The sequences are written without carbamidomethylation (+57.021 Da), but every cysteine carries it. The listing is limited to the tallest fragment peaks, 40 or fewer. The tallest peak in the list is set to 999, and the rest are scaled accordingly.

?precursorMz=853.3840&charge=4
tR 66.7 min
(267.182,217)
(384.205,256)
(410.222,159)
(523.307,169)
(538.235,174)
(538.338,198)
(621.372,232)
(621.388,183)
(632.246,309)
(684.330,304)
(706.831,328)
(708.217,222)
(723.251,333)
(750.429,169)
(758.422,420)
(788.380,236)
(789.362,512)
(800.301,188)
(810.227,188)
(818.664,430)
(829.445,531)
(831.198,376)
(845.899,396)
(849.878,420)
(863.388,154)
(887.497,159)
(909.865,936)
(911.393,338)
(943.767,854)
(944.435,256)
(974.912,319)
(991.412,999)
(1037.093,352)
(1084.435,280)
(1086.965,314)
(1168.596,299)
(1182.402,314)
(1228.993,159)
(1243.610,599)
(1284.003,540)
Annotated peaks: 621.388 is y5, 909.865 is y15++, 991.412 is y16++, 1084.435 is y17++, 818.664 is y20+++, 538.338 is b6, 758.422 is b8, 829.445 is b9, 1243.610 is b14, 267.182 is b3-H2O, 1168.596 is b13-H2O, 706.831 is b15-NH3++, 788.380 is b16-NH3++, 911.393 is b18-NH3++
Proposed peptide: KGVPGVGYAGADNGWYDMNCMSSDEQVIPHR
Est. probability: 90%
PTMs: only the fixed ones; Elemental formula: C145H216N42O48S3; Error: +4.5 ppm; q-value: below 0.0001; Taxon: Flavobacterium johnsoniae; Measured neutral mass: 3409.507 Da

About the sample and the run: Species of origin: Flavobacterium johnsoniae. Conditions of this sample: medium: CYE medium. Enzyme: trypsin. Instrument used: timsTOF Pro.